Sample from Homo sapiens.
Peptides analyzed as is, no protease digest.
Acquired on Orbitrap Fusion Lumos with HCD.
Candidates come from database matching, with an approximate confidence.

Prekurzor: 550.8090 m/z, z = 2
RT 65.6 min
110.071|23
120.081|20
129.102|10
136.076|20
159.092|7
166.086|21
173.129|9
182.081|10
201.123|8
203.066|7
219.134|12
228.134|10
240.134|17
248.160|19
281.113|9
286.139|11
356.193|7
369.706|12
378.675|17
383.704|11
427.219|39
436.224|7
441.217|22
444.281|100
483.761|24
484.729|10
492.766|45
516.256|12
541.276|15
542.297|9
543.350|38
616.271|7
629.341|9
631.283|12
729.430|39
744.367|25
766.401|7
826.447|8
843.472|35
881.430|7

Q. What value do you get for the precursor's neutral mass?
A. 1099.603 Da, where the mass equals 2 times (m/z − 1.00728).

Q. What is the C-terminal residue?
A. Lysine, written K.

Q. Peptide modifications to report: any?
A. No, there is none to report.

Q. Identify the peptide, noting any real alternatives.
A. GSLNWVPVTK (prob. 0.99)

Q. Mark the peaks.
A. y4 (444.28), y6 (729.43), y5 (543.35), y7 (843.47), y2 (248.16), b3-H2O (240.13), y1-H2O (129.10), p-NH3++ (542.30), y7-NH3 (826.45), Imm-W (159.09)